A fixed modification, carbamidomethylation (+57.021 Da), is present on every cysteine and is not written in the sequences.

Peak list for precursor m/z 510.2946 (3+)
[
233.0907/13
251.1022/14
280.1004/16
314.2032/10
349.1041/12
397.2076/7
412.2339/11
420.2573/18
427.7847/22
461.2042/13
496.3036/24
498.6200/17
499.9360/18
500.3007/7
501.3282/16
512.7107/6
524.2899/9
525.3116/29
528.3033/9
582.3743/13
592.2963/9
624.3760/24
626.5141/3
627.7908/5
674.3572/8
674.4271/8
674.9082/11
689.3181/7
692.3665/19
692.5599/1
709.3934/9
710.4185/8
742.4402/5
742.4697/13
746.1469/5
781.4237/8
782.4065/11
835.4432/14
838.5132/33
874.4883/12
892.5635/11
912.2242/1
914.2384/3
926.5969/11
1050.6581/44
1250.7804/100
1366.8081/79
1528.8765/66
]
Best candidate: YDSLLVK[hydroxyisobutyryl]VIAHGK [90%]
PTMs: hydroxyisobutyrylation on K7
Calculated monoisotopic mass: 1527.8661 Da
Precursor error: -2.7 ppm
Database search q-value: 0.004
Measured neutral mass: 1527.862 Da
Specificity: one end was not made by the enzyme
Peak assignments:
a2	251.1022
y4	412.2339
b4-H2O	461.2042
y5	525.3116
y10++	582.3743
b5	592.2963
y6	624.3760
y7	838.5132
y9	1050.6581
y11	1250.7804
precursor	1528.8765

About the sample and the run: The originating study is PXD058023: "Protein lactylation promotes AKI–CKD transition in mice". Sample organism: Mus musculus. Conditions of this sample: material: kidney. Protein digestion was performed with trypsin. The mass spectrometer was timsTOF Pro. Fragment m/z values are singly charged equivalents where a charge could be assigned, and as recorded otherwise.